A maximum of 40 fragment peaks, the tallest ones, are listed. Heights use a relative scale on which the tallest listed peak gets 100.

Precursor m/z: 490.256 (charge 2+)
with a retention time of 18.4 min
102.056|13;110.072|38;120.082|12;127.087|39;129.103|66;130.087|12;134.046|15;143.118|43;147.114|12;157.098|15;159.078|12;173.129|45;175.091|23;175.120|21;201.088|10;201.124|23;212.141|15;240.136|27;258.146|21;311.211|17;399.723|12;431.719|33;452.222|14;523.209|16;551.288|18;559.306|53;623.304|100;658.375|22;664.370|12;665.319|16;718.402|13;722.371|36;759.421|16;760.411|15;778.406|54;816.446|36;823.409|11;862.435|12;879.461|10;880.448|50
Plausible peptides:
- VGTVGMIM[Oxidation]R: 0.45
- VGTVGM[Oxidation]IMR: 0.45
The peaks do not settle the modification site.
Neutral mass: 978.497 Da
Peak assignments, taking the likeliest candidate: 175.120 is y(1) | 623.304 is y(5) | 722.371 is y(6) | 880.448 is y(8) | 157.098 is b(2) | 258.146 is b(3) | 559.306 is y(5)-CH4SO | 658.375 is y(6)-CH4SO | 759.421 is y(7)-CH4SO | 816.446 is y(8)-CH4SO | 862.435 is y(8)-H2O | 431.719 is y(8)-H2O++ | 240.136 is b(3)-H2O | 129.103 is a(2)

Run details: The sample: material: cells; genotype: wild type; treatment: electron donor: methanol; dose: 20 mM; medium: sulfate basal medium with cobalt and vitamin B12; time: mid-exponential phase. Proteolysis was carried out with trypsin. Instrument = Orbitrap Exploris 480; fragmentation = HCD.